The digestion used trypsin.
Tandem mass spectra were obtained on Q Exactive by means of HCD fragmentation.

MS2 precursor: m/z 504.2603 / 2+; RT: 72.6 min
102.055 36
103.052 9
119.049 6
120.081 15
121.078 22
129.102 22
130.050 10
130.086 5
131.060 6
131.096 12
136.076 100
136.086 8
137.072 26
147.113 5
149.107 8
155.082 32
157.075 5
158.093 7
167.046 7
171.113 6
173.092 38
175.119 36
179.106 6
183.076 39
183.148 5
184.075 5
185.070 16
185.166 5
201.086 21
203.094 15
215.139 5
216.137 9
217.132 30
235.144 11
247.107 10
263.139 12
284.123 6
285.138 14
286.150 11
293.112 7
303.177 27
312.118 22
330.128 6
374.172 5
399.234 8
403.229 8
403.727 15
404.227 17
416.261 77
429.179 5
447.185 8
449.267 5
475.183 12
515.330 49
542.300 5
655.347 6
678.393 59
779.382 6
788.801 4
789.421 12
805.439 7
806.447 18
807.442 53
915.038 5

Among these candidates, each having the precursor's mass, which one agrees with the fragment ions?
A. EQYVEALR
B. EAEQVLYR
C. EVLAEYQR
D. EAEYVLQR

Choice D (EAEYVLQR). b and y ions matched: 1 for A, 6 for B, 2 for C and 8 for D.

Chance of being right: 99%
Marked peaks: [(102.06, "a1"), (136.08, "Y immonium"), (158.09, "y1-NH3"), (173.09, "a2"), (175.12, "y1"), (183.08, "b2-H2O"), (201.09, "b2"), (235.14, "internal YV-CO"), (263.14, "internal YV"), (286.15, "y2-NH3"), (293.11, "internal EY"), (303.18, "y2"), (312.12, "b3-H2O"), (330.13, "b3"), (399.23, "y3-NH3"), (416.26, "y3"), (475.18, "b4-H2O"), (515.33, "y4"), (678.39, "y5"), (789.42, "y6-H2O"), (807.44, "y6")]